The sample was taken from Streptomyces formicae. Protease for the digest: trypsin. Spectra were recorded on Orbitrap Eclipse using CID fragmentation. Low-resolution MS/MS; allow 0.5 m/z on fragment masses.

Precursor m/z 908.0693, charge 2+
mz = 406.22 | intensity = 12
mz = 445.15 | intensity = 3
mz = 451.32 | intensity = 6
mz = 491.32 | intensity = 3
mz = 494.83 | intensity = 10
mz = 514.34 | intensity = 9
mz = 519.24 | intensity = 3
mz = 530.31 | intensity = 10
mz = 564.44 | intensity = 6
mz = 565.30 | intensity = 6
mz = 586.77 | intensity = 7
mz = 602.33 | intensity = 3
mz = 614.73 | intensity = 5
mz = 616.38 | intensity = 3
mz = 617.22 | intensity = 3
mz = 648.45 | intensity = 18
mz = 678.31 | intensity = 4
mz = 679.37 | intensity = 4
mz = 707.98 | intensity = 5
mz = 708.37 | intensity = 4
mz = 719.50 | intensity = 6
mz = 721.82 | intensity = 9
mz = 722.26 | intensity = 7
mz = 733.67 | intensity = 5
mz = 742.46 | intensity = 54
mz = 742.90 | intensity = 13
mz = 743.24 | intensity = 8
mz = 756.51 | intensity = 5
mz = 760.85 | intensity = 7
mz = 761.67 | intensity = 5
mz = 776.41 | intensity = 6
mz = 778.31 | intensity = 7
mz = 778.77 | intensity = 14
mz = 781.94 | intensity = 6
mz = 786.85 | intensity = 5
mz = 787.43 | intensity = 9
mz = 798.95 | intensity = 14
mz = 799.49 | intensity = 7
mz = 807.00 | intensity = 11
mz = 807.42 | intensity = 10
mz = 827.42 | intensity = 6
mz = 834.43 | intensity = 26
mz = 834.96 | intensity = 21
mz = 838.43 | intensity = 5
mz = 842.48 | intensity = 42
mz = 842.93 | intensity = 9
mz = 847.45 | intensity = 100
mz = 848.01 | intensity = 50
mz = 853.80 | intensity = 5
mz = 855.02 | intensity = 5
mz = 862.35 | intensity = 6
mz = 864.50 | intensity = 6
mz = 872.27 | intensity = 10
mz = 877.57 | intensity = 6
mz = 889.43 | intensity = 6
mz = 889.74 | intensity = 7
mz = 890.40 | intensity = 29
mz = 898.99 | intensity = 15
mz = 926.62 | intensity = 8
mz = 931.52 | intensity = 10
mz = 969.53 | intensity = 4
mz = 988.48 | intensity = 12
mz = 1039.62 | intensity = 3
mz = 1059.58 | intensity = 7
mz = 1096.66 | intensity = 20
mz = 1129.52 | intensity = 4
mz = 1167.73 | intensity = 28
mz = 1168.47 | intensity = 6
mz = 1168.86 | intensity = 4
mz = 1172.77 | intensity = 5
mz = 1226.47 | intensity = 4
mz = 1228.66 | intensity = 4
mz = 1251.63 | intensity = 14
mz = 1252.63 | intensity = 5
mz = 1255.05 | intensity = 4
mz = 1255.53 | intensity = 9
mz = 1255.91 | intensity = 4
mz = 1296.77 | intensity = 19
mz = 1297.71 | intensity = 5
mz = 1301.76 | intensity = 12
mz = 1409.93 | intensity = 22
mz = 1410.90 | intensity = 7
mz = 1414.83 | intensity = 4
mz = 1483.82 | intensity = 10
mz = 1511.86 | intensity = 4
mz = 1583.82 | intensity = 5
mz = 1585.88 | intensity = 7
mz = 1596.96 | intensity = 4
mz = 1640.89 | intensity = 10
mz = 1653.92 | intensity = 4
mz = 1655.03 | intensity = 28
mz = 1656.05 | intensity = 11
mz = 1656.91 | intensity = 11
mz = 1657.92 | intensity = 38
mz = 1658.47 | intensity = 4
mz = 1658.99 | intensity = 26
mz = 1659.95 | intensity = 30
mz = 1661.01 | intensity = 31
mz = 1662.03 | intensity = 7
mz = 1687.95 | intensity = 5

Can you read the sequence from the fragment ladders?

The precursor is at m/z 908.0693, its charge is 2+, and its neutral mass is 1814.124 Da.

y series, read from the C-terminus, starting from water plus a proton (19.018):
y(n) 514.34: +495.32 = a gap, not read here
y(n) 756.51: +242.17 = possibly E + L/I, or N + Q (order not shown)
y(n) 926.62: +170.11 = possibly A + V, or G + L/I (order not shown)
y(n) 1039.62: +113.00 = L/I
y(n) 1096.66: +57.04 = G
y(n) 1167.73: +71.07 = A
y(n) 1296.77: +129.04 = E
y(n) 1409.93: +113.16 = L/I
Whole peptide (MH+) minus the last y ion: 405.20 = T with the terminal +304.21

Series: b; read from: N-terminus; start: a proton (1.007):
b1 406.22: +405.21 = T with the terminal +304.21
b2 519.24: +113.02 = L/I
b3 648.45: +129.21 = E
b4 719.50: +71.05 = A
b5 776.41: +56.91 = G
b6 889.43: +113.02 = L/I
b7 988.48: +99.05 = V
b8 1059.58: +71.10 = A
b9 1172.77: +113.19 = L/I
b10 1301.76: +128.99 = E
b11 1414.83: +113.07 = L/I
b13 1640.89: +226.06 = possibly E + P, or L/I + L/I (order not shown)
The whole peptide (MH+ - H2O) lies 156.23 above the last b ion, matching R

Partial sequence: (+304.21)-TLEAGLVALEL[gap 226.06]R. L stands for leucine or isoleucine, which have the same mass.

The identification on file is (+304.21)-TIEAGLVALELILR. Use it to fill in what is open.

226.06: IL, 226.168 by calculation
Whole peptide: calculated 1814.120 Da, measured 1814.124.

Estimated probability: 99%
Interpreted peaks:
b1 406.22
a2 491.32
y4 514.34
b2 519.24
b3 648.45
b4 719.50
y6 756.51
b5 776.41
b6 889.43
p-H2O^2 898.99
y8 926.62
b7 988.48
y9 1039.62
b8 1059.58
y10 1096.66
y11 1167.73
b9 1172.77
y12 1296.77
y12 M+1 1297.71
b10 1301.76
y13 1409.93
y13 M+1 1410.90
b11 1414.83
b13 1640.89